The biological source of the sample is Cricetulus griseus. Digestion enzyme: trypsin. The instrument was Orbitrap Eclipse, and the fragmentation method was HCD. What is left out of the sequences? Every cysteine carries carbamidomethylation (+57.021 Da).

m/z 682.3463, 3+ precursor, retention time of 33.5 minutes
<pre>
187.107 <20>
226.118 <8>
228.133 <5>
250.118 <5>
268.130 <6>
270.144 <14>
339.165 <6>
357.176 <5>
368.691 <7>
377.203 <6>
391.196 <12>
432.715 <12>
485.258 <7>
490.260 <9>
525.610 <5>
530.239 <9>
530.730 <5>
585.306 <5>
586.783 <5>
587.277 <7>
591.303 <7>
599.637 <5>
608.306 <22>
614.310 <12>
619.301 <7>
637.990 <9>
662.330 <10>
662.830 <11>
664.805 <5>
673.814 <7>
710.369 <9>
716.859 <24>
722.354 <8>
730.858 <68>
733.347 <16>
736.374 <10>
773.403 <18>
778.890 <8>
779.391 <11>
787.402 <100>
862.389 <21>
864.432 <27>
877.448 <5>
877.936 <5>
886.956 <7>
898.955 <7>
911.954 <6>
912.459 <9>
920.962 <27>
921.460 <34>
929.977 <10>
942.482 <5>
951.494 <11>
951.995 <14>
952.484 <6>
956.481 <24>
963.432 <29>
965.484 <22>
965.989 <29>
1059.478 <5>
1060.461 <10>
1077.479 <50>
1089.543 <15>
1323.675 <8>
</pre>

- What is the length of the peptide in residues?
  It has 18 residues.

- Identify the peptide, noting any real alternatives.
  RPPEQQQPQPHHIPTSAP
Conf.: 99%

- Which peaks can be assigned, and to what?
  [(187.107, "y2"), (226.118, "internal QP"), (357.176, "y4-H2O"), (368.691, "b6^2+"), (432.715, "b7^2+"), (485.258, "internal PHHI"), (591.303, "y11^2+"), (608.306, "b5"), (662.330, "b11^2+"), (662.830, "b11^2+ isotope"), (710.369, "y13-H2O^2+"), (722.354, "b12-NH3^2+"), (730.858, "b12^2+"), (736.374, "b6"), (778.890, "b13-NH3^2+"), (779.391, "b13-NH3^2+ isotope"), (787.402, "b13^2+"), (864.432, "b7"), (877.448, "b15-H2O^2+"), (877.936, "b15-NH3^2+"), (920.962, "b16-H2O^2+"), (921.460, "b16-NH3^2+"), (929.977, "b16^2+"), (956.481, "y9"), (965.484, "b17^2+"), (965.989, "b17^2+ isotope"), (1089.543, "b9"), (1323.675, "b11")]

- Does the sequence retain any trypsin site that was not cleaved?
  Zero missed sites.

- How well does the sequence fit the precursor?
  From the calculated m/z, 682.3486, an error of -3.3 ppm follows.

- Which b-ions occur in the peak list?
  b5, b6, b7, b9, b11, b12, b13, b16 and b17.

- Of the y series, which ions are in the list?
  y2, y9 and y11.